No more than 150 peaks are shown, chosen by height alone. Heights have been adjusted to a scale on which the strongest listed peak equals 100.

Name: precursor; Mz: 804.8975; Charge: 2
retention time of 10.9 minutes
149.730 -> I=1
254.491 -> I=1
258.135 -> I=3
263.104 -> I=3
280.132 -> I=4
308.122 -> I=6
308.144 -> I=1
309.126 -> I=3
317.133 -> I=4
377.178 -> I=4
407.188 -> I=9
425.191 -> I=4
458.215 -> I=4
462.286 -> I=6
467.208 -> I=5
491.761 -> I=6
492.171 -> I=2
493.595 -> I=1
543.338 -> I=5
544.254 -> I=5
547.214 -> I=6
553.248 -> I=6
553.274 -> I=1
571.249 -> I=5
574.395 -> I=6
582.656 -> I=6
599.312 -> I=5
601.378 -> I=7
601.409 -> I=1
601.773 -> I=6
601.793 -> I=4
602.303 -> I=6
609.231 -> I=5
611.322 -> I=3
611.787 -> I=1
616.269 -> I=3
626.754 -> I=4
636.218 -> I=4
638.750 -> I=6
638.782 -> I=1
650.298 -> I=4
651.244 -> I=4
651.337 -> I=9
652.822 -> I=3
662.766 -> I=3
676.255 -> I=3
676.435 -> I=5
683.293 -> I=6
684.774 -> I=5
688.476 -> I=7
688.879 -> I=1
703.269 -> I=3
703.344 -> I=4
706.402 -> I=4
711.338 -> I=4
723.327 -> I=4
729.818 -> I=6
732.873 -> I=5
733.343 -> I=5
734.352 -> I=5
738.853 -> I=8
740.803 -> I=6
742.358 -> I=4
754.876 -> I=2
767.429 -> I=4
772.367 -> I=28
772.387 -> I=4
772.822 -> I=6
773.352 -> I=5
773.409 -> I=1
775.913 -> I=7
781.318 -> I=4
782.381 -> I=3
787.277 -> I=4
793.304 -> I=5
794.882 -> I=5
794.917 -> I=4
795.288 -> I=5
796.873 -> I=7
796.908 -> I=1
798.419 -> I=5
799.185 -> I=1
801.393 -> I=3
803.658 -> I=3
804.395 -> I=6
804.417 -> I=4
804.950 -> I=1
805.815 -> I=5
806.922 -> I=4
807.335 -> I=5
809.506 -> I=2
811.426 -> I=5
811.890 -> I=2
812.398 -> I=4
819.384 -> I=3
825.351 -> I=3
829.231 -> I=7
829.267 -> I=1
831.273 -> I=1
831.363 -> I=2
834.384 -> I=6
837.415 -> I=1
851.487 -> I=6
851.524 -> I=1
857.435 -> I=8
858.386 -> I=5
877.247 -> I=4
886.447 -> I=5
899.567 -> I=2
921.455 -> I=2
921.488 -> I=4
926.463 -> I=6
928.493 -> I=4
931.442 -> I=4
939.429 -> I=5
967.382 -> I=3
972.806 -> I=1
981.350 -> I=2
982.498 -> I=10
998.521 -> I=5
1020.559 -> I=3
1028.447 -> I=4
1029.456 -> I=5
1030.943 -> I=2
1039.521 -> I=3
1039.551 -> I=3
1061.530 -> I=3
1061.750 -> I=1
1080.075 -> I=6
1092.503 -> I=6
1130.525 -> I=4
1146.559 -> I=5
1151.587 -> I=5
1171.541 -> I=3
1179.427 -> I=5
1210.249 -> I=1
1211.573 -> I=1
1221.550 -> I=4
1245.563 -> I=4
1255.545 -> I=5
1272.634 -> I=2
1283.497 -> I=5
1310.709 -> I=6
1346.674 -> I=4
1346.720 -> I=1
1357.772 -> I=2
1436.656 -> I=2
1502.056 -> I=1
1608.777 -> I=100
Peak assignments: 1608.777 precursor, 772.367 y6, 982.498 y8, 407.188 b3, 651.337 y11^2, 491.761 y8^2, 308.122 b2, 732.873 y12^2, 601.793 y10^2, 280.132 a2, 1039.551 y9, 819.384 b7-H2O, 309.126 b2+i, 837.415 b7
Shortlist:
1. [Carbamidomethyl]-SYVYGPIPHTFDR, outside chance

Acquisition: The sample comes from Mus musculus. The study asks which proteins interact with or lie close to the radial spoke 3 protein CFAP91 in mouse testis and sperm. Testis lysates from wild-type mice and from Cfap91 knockout mice rescued with a CFAP91-BioID2-3xFLAG transgene were immunoprecipitated with anti-FLAG. Sperm from the same genotypes were biotin-labelled and streptavidin pull-downs were analysed by LC-MS/MS. Recorded for this sample: method: nanoLC-MS/MS, timsTOF Pro. Protease for the digest: trypsin.